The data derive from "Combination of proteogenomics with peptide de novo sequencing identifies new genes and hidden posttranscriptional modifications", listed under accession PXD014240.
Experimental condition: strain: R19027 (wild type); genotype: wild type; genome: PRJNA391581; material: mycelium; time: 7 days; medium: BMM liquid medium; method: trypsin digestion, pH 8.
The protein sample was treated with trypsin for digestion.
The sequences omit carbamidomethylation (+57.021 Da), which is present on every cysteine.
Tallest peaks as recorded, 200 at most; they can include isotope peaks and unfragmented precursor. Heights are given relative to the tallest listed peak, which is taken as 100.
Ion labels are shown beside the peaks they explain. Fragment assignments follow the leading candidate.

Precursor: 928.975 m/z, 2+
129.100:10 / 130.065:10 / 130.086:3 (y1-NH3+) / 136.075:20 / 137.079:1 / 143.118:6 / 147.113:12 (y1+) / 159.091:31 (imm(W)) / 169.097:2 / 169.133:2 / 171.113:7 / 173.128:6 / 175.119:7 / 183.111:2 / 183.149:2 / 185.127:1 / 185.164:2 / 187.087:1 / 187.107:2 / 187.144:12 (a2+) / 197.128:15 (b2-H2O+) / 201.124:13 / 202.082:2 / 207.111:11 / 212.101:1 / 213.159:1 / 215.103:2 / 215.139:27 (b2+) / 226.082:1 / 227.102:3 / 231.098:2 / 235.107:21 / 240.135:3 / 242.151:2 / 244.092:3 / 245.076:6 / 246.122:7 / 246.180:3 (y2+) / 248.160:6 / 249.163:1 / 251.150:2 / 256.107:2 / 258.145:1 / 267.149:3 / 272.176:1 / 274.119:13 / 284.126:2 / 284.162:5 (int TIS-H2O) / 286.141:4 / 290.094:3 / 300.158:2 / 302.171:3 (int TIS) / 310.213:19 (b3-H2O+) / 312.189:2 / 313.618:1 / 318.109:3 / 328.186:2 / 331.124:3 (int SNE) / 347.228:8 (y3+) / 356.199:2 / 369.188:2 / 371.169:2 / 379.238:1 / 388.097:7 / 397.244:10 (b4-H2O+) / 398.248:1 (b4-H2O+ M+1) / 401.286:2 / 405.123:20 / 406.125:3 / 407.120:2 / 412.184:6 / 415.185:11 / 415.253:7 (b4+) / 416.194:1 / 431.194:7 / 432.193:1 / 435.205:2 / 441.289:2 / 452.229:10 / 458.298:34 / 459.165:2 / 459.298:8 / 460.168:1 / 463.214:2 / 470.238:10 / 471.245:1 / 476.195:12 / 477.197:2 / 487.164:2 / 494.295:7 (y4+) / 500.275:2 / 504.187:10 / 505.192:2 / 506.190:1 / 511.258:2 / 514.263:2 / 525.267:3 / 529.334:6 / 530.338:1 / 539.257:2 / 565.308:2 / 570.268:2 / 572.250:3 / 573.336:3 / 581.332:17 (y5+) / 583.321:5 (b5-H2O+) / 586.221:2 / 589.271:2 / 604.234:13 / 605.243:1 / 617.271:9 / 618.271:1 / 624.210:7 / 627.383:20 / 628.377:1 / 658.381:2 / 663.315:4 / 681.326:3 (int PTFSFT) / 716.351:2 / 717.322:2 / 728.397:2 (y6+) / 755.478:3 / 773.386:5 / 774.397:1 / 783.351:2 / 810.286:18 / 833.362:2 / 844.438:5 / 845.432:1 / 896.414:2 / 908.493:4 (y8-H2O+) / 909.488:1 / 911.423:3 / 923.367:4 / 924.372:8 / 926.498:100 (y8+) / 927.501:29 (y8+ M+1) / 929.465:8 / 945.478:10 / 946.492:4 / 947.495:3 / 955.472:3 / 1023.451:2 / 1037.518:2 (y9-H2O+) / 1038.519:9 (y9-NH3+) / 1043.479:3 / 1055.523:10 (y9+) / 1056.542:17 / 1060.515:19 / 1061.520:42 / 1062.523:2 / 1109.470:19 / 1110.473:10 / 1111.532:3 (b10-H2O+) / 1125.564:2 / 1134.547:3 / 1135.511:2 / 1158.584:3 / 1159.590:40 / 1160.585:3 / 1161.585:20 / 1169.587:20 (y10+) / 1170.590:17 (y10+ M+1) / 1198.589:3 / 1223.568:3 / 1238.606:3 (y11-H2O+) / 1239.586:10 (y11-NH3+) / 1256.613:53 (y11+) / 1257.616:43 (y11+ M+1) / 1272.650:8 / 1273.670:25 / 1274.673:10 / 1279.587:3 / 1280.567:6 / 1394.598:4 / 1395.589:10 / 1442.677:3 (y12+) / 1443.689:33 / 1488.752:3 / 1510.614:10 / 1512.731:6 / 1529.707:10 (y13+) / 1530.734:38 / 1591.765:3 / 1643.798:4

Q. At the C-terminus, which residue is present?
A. K, that is, lysine.

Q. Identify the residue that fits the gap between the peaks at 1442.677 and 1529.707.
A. Observed difference: 87.030. Matching residue: serine (S). Residue mass: 87.032.

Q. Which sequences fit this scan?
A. {"LTISWSNEPTFSFTVK": "99%"}

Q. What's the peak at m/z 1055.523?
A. The ion observed at m/z 1055.523 is y9+. It represents the last 9 residues (EPTFSFTVK), charge 1+.

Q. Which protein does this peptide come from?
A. alpha-glucosidase (SMACR_05780, A0A8S8ZEP9), residues 354 to 369.

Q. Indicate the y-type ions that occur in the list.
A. y1, y2, y3, y4, y5, y6, y8, y9, y10, y11, y12 and y13.